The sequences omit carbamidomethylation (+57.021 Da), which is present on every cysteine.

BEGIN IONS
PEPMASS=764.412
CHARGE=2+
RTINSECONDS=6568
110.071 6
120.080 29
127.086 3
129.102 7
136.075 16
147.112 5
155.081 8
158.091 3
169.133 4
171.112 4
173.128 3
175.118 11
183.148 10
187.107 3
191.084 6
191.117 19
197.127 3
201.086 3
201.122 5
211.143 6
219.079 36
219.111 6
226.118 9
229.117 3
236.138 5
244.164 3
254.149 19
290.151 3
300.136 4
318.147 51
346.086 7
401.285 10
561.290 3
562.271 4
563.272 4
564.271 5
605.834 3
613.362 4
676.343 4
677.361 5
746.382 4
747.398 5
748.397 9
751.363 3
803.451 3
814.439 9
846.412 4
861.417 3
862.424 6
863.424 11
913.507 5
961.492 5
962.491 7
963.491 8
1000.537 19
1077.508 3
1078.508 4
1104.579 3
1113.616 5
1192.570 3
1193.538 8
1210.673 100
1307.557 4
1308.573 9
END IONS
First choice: M[Oxidation]AVPISVSNPDLLR [near certain]
Modifications: oxidation on M1 | Formula: C66H114N18O21S | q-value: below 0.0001 | Taxon: Mus musculus | Neutral mass: 1526.809 Da
Identified fragments:
  155.08 b2-CH4SO
  158.09 y1-NH3
  169.13 internal-VP-CO
  171.11 internal-AV
  173.13 internal-IS-CO
  175.12 y1
  183.15 internal-PI-CO
  187.11 internal-SV
  191.08 a2
  197.13 internal-VP
  201.12 internal-IS
  211.14 internal-PI
  219.08 b2
  229.12 internal-DL
  254.15 b3-CH4SO
  290.15 a3
  300.14 b3-H2O
  318.15 b3
  401.29 y3
  605.83 y11^2
  613.36 y5
  814.44 y7
  913.51 y8
  1000.54 y9
  1113.62 y10
  1210.67 y11

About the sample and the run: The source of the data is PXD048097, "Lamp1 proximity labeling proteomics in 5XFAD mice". The sample material stems from Mus musculus. Protease for the digest: trypsin. Measured on Q Exactive (HCD).